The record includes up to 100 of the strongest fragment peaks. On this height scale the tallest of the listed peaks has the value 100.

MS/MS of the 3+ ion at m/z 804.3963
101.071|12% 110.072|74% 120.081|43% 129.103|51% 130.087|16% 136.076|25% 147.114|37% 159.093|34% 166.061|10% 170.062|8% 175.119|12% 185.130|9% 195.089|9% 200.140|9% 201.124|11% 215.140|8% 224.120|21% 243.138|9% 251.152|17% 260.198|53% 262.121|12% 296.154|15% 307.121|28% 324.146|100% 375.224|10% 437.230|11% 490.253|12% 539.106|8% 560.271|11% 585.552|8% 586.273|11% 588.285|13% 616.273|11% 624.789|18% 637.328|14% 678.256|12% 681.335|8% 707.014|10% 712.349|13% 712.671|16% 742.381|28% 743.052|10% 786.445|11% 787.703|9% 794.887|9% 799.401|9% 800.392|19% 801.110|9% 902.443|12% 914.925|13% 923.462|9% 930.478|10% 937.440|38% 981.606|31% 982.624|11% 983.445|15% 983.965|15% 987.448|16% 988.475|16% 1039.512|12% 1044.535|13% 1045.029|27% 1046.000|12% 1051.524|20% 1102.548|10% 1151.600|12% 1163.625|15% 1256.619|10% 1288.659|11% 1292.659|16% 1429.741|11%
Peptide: WHLEDTLSHELIHYFDDLK
Estimated probability: 99%
PTMs: none; Elemental formula: C112H159N27O33; Calculated monoisotopic mass: 2410.1594 Da; Mass error: +3.2 ppm; Organism: Saccharomyces cerevisiae; Precursor neutral mass: 2410.167 Da; Order not fixed by the main ion series: W1-H2, D5-S8
Annotation: b(2) 324.146, Imm-H 110.072, y(2) 260.198, y(1)-H2O 129.103, Imm-F 120.081, y(7) 937.440, y(1) 147.114, Imm-W 159.093, y(17)^2 13C 1045.029, Imm-Y 136.076, y(6) 800.392, b(10)^2 624.789, int HL 251.152, y(10) 1292.659, y(1)-NH3 130.087, y(9) 1163.625, a(2) 296.154, y(5) 637.328, y(17)^2 1044.535, y(15)-NH3^2 914.925, y(4) 490.253, b(3) 437.230, b(9)^2 560.271, y(11) 1429.741, int LS 201.124, y(3) 375.224, y(15)^2 923.462, int TL 215.140, b(11)^2 681.335

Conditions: The sample was obtained from Saccharomyces cerevisiae. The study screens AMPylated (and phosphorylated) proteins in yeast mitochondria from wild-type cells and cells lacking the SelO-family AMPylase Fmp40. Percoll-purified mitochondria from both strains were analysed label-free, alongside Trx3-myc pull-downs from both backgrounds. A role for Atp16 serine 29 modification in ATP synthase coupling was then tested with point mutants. Sample conditions: material: mitochondria; genotype: wild type; method: Orbitrap Exploris 480, DDA positive mode. The sample was digested using trypsin. Note that fragmentation was by HCD.